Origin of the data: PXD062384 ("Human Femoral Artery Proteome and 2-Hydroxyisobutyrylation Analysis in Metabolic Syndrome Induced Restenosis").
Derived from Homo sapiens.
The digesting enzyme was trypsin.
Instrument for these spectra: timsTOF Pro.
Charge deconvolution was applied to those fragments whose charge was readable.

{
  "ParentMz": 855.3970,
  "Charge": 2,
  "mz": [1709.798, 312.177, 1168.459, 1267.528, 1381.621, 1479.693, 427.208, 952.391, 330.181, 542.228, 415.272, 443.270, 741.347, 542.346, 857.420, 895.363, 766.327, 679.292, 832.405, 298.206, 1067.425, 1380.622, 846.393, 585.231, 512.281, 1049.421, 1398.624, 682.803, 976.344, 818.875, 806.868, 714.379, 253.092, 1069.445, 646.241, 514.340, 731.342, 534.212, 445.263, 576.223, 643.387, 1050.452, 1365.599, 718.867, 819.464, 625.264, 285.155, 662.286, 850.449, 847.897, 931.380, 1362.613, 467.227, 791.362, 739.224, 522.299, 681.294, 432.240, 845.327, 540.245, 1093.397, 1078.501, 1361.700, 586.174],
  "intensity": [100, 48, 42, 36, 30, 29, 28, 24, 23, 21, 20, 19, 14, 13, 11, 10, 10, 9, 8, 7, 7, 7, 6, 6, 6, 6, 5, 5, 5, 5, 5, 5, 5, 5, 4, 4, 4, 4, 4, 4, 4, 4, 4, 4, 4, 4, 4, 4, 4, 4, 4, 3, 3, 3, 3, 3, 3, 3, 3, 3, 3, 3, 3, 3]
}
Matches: {"VMVIVTDGESHDN(+0.98)HR": "secure, 99%"}
Molecular formula: C70H112N22O26S; Mass error: -2.6 ppm; Taxon: Homo sapiens; Observed mass: 1708.779 Da
Matched peaks:
| m/z | ion |
|---|---|
| 253.092 | int HD |
| 312.177 | y(2) |
| 330.181 | b(3) |
| 415.272 | a(4) |
| 427.208 | y(3) |
| 443.270 | b(4) |
| 514.340 | a(5) |
| 534.212 | y(9)^2 |
| 542.228 | y(4) |
| 542.346 | b(5) |
| 576.223 | y(10)-NH3^2 |
| 625.264 | y(11)-H2O^2 |
| 643.387 | b(6) |
| 679.292 | y(5) |
| 731.342 | y(13)-H2O^2 |
| 766.327 | y(6) |
| 846.393 | precursor-H2O^2 |
| 895.363 | y(7) |
| 952.391 | y(8) |
| 1049.421 | y(9)-H2O |
| 1067.425 | y(9) |
| 1168.459 | y(10) |
| 1267.528 | y(11) |
| 1362.613 | y(12)-H2O |
| 1380.622 | y(12) |
| 1381.621 | b(13)-NH3 |
| 1398.624 | b(13) |
| 1479.693 | y(13) |
| 1709.798 | precursor |